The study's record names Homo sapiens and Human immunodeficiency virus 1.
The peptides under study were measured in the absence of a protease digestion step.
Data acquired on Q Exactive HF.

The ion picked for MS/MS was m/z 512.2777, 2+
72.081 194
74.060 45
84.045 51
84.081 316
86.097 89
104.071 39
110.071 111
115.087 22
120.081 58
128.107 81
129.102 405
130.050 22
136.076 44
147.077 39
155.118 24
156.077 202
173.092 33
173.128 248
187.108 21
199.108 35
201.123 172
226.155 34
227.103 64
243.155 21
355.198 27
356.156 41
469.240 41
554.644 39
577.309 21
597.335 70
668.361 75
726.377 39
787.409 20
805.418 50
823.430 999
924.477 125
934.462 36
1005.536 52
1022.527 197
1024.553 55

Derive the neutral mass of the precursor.
1022.541 Da, calculated as (m/z − 1.00728) × 2.

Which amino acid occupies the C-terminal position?
Histidine, H.

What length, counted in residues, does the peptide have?
Residue count: 9.

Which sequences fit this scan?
{"VTPEKIAEH": "99%"}

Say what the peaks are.
immonium V 72.081; immonium T 74.060; immonium E-H2O 84.045; immonium K-NH3 84.081; immonium L/I 86.097; immonium H 110.071; y1 156.077; a2 173.128; int(TP) 199.108; b2 201.123; int(PE) 227.103; int(PEK) 355.198; y3 356.156; y4 469.240; y5 597.335; int(PEKIAE) 668.361; y6 726.377; y7-H2O 805.418; y7 823.430; y8 924.477

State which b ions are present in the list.
b2.

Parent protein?
Trimethylguanosine synthase (TGS1, Q96RS0, Homo sapiens), residues 672 to 680.